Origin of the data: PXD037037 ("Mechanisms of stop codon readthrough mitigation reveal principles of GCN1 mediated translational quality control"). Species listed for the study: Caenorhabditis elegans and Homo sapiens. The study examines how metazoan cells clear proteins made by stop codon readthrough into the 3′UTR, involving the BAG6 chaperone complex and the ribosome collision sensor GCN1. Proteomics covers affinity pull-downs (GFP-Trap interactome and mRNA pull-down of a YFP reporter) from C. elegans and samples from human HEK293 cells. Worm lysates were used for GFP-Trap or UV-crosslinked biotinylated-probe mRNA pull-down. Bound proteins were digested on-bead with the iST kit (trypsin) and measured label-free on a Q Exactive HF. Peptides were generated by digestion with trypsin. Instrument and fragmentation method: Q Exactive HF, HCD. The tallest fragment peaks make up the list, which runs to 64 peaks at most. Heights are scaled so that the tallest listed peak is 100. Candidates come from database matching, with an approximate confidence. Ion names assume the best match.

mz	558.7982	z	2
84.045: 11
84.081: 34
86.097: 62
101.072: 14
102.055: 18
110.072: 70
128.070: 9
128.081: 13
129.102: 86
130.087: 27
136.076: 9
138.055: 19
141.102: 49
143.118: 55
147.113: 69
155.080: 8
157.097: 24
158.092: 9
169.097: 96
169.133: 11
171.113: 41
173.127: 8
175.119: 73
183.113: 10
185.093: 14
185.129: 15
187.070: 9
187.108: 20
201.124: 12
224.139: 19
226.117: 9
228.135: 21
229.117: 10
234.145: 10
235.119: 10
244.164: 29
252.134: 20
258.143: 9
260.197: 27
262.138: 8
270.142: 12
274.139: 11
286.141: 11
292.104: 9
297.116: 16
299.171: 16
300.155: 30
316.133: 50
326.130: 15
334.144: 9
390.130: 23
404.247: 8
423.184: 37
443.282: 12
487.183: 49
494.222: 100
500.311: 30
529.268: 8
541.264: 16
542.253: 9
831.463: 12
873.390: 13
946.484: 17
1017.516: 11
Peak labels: 147.113 [y(1) +K], 404.247 [y(3) +AK(cm)], 831.463 [y(7)], 946.484 [y(8) +D], 1017.516 [y(9) +A], 171.113 [b(2) +VA], 286.141 [b(3) +D], 129.102 [y(1)-18], 130.087 [y(1)-17], 143.118 [a(2)], 258.143 [a(3)], 299.171 [int(GLQ)], 84.045 [imm E-18], 84.081 [imm K-17], 86.097 [imm L/I], 101.072 [imm Q], 102.055 [imm E]
Top hit: VADGLQEAK(cm)K (uncertain)
Precursor neutral mass: 1115.582 Da